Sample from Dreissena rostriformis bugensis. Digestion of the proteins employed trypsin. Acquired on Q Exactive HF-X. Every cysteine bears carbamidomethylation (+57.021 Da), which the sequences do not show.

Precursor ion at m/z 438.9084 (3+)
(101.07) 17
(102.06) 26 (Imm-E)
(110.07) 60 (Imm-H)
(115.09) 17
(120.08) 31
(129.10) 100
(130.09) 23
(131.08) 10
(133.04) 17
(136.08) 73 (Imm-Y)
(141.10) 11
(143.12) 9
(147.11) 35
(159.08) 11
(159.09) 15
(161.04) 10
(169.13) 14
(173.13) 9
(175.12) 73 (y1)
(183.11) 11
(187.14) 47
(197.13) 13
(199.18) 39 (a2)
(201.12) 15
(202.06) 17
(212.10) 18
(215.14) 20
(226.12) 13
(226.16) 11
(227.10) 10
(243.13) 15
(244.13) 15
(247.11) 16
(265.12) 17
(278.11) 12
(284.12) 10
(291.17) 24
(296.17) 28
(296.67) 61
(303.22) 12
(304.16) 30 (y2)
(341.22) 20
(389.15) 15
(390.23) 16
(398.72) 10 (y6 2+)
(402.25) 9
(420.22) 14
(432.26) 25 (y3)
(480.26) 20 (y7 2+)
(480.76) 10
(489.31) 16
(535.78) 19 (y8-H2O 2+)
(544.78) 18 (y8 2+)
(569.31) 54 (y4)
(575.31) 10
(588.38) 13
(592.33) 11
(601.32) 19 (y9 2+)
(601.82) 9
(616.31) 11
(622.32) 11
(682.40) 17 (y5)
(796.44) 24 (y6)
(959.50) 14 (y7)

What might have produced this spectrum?
#1 ILEYNIHKER (confidence 0.99)

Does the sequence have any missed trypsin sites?
Missed cleavages: 1; C-terminal to K8.

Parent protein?
DUF3456 domain-containing protein (DPMN_024501, A0A9D4RAZ4, Dreissena polymorpha), residues 93 to 102.

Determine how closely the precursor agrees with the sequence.
Calculated m/z 438.9103 implies an error of -4.4 ppm.

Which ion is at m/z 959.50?
Ion y7 is the peak at m/z 959.50: the last 7 residues (YNIHKER), charge 1+.